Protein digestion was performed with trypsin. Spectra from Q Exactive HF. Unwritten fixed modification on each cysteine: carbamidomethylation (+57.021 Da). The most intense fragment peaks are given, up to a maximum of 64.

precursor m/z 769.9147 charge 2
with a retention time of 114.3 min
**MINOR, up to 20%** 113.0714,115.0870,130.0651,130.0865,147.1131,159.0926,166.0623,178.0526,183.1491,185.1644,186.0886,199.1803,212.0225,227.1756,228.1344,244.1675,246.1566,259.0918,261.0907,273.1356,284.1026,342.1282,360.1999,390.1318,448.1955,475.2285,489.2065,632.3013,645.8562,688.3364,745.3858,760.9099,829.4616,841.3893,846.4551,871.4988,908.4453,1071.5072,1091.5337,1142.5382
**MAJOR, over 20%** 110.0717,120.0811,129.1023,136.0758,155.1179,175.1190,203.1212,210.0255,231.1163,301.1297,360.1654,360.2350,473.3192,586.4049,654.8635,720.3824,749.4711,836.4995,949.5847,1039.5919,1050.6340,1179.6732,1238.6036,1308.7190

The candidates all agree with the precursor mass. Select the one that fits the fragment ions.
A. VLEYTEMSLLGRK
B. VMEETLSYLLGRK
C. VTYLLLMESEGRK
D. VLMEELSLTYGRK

Choice B (VMEETLSYLLGRK).

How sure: 99%
Peak annotations:
129.1023  y1-H2O
130.0865  y1-NH3
136.0758  imm(Y)
147.1131  y1
199.1803  int LL-CO
203.1212  a2
227.1756  int LL
231.1163  b2
259.0918  int EE
261.0907  int ME
360.2350  y3
390.1318  int MEE
473.3192  y4
489.2065  b4
586.4049  y5
645.8562  y11-H2O^2
654.8635  y11^2
720.3824  y12^2
749.4711  y6
760.9099  prec-H2O^2
836.4995  y7
949.5847  y8
1050.6340  y9
1179.6732  y10
1308.7190  y11